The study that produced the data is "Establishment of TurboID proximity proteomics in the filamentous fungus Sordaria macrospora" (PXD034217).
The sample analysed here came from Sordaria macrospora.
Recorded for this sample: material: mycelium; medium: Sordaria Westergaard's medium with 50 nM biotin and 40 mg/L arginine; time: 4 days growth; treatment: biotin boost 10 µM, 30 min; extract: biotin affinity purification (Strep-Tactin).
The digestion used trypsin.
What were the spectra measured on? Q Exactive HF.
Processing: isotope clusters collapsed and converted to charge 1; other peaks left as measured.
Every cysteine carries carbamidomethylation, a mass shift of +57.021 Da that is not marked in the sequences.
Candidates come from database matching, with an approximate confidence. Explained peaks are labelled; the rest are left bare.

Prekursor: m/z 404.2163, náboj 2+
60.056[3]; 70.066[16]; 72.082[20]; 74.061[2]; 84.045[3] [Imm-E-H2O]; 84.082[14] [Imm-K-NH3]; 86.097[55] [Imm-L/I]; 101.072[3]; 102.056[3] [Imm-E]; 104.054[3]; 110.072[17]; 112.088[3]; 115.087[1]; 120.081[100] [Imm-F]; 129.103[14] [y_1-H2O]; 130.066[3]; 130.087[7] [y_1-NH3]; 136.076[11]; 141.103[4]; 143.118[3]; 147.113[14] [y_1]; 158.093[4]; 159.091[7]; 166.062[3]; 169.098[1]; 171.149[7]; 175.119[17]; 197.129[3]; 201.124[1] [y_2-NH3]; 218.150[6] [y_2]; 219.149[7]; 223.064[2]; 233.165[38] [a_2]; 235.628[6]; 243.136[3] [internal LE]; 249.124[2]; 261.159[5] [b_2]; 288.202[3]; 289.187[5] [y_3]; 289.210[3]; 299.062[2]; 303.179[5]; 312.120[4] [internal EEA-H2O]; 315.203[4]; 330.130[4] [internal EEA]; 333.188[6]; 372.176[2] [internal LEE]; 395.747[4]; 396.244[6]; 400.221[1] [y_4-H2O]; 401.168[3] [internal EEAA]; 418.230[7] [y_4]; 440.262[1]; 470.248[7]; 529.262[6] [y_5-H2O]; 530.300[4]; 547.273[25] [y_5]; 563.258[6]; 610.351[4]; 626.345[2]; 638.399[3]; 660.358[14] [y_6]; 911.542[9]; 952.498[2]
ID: FLEEAAK
Chance of being right: 99%
PTMs: none | Chemical formula: C37H58N8O12 | Taxon: Sordaria macrospora | Measured neutral mass: 806.418 Da